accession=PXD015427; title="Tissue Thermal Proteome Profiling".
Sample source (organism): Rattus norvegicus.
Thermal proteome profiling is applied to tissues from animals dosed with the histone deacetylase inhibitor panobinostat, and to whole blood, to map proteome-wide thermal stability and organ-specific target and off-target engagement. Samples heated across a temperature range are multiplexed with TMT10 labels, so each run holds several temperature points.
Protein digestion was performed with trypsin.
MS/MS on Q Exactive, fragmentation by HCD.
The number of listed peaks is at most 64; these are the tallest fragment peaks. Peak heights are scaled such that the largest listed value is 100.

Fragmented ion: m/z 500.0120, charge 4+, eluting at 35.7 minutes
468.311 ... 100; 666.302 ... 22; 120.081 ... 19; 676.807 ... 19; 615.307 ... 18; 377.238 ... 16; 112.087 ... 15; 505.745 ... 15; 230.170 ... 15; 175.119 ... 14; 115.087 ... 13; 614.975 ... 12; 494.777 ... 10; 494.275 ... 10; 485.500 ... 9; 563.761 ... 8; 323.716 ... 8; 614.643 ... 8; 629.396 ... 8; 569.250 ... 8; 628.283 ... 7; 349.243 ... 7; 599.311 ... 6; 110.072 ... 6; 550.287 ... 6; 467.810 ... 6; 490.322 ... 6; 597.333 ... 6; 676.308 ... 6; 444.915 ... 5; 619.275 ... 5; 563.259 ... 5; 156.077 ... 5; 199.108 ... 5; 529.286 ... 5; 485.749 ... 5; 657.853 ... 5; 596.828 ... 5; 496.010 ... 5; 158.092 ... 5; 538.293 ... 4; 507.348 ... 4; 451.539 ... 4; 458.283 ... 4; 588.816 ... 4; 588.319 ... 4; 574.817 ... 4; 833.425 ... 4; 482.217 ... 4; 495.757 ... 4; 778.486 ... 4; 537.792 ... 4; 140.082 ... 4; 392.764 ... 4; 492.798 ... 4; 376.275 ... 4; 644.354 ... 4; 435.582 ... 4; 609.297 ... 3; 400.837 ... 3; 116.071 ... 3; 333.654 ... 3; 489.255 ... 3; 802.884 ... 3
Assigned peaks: 666.302 [y5], 120.081 [immonium F], 377.238 [b1], 112.087 [immonium R-NH3], 505.745 [y8++], 230.170 [whole tag], 175.119 [y1], 494.777 [b6++ isotope], 494.275 [b6++], 323.716 [b3++], 629.396 [b3-NH3], 569.250 [y4], 349.243 [a1], 490.322 [b2], 676.308 [y11++], 563.259 [y9++], 657.853 [b9-NH3++], 496.010 [prec-NH3++++ isotope], 158.092 [y1-NH3], 538.293 [b7++ isotope], 588.816 [b8++ isotope], 588.319 [b8++], 482.217 [y3], 495.757 [prec-NH3++++], 537.792 [b7++], 333.654 [y5++]
Likeliest peptide: [TMT6plex]-FLRPEDSTRPSC[Carbamidomethyl]FR - high
Modified residues: a TMT 6/10/11-plex tag on the N-terminus and carbamidomethylation on C12 | Mass error: +1.9 ppm | Intensity explained: 41% | Bond coverage: 11 of 13 | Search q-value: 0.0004 | From protein: Phosphoribosylformylglycinamidine synthase (Pfas, D4AB17) | Species: Rattus norvegicus | Residues whose order the peaks leave open: P4-E5, C12-F13